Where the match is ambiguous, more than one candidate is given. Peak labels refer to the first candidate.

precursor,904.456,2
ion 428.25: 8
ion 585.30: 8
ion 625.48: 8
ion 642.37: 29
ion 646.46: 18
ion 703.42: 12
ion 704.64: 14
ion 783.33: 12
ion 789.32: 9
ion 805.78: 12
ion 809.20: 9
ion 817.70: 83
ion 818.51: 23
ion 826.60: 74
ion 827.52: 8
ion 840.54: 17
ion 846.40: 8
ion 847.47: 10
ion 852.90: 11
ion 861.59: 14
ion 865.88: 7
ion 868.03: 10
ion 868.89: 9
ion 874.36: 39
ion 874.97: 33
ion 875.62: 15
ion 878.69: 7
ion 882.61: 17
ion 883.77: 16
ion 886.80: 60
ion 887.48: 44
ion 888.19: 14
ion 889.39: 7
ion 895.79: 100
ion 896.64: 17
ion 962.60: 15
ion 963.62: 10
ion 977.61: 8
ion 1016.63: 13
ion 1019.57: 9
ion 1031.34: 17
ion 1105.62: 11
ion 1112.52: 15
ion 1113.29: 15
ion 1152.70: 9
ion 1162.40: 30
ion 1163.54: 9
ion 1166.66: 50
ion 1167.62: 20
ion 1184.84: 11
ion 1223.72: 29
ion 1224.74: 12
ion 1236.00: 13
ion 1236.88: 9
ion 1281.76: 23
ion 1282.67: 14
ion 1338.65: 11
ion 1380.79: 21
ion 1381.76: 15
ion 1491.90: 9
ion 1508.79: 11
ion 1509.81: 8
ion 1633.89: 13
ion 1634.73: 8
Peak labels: 428.25 [b3]; 625.48 [b5-17]; 642.37 [b5]; 646.46 [y6]; 846.40 [b7]; 847.47 [y15^2]; 861.59 [y8]; 895.79 [precursor-18^2]; 962.60 [y9]; 963.62 [y9 13C]; 1166.66 [y11]; 1167.62 [y11 13C]; 1281.76 [y12]; 1282.67 [y12 13C]; 1380.79 [y13]; 1381.76 [y13 13C]; 1508.79 [y14]; 1509.81 [y14 13C]; 1633.89 [a15]
Likeliest peptide: NK(+57.02)QVDGFTTNPSLMAK
Probability correct: 45%
Next best: (+57.02)-NKQVDGFTTNPSLMAK, probability 25%
Positional isomers that this scan does not fully resolve.
Neutral mass: 1806.897 Da

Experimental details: Source organism: Staphylococcus aureus subsp. aureus str. Newman. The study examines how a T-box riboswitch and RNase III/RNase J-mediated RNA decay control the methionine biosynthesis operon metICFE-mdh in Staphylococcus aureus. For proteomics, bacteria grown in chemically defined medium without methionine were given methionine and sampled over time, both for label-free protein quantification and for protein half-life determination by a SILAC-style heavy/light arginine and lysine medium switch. Conditions of this sample: strain: Newman; material: cells; medium: chemically defined medium without methionine; treatment: methionine addition after methionine deprivation; dose: 10 mM methionine; time: 240 min after methionine addition; method: Orbitrap Elite, label-free. The digestion used trypsin. Peptides were fragmented with CID. Fragment masses are of low resolution, good to about 0.5 m/z.